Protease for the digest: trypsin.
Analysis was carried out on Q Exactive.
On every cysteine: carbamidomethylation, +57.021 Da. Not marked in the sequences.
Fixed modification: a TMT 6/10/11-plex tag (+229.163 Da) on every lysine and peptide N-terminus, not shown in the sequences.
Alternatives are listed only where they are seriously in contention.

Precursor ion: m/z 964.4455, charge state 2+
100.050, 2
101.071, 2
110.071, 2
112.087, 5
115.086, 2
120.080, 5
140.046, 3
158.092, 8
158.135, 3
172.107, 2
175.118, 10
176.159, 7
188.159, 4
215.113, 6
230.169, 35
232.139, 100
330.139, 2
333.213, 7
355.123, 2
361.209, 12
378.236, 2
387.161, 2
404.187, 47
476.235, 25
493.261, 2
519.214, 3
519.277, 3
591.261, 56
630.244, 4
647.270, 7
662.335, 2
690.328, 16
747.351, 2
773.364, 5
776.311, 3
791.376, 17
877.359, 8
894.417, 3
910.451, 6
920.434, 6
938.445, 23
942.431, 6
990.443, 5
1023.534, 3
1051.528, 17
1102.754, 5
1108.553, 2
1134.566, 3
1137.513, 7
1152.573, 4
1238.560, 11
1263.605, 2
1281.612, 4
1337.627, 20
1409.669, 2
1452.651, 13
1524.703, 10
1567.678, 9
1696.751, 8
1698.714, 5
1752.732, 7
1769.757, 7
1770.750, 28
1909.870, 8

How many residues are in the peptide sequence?
Its length is 15 residues.

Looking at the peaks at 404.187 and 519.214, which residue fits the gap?
They sit 115.027 apart, and that matches aspartate (D) (residue mass 115.027).

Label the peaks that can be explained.
175.118 y(1) +R; 232.139 y(2) +G; 404.187 y(4) +GD; 519.214 y(5) +D; 647.270 y(6) +Q; 776.311 y(7) +E; 877.359 y(8) +T; 990.443 y(9) +I; 1137.513 y(10) +F; 1238.560 y(11) +T; 1337.627 y(12) +V; 1452.651 y(13) +D; 1567.678 y(14) +D; 361.209 b(1) +M; 476.235 b(2) +D; 591.261 b(3) +D; 690.328 b(4) +V; 791.376 b(5) +T; 938.445 b(6) +F; 1051.528 b(7) +I; 1152.573 b(8) +T; 1281.612 b(9) +E; 1409.669 b(10) +Q; 1524.703 b(11) +D; 1696.751 b(13) +GD; 158.092 y(1)-NH3; 215.113 y(2)-NH3; 330.139 y(3)-NH3; 387.161 y(4)-NH3; 630.244 y(6)-NH3; 773.364 b(5)-H2O; 920.434 b(6)-H2O; 1134.566 b(8)-H2O; 1263.605 b(9)-H2O; 333.213 a(1); 662.335 a(4); 910.451 a(6); 1023.534 a(7); 101.071 imm Q; 112.087 imm R-NH3; 120.080 imm F; 230.169 cleaved tag

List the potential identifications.
MDDVTFITEQDGDGR [99%]

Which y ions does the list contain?
y1, y2, y4, y5, y6, y7, y8, y9, y10, y11, y12, y13 and y14.

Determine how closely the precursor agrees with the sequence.
Against the calculated m/z of 964.4489, the error is -3.5 ppm.

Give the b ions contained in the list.
b1, b2, b3, b4, b5, b6, b7, b8, b9, b10, b11 and b13.

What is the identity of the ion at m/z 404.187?
m/z 404.187 represents y(4), namely the last 4 residues (GDGR), charge 1+.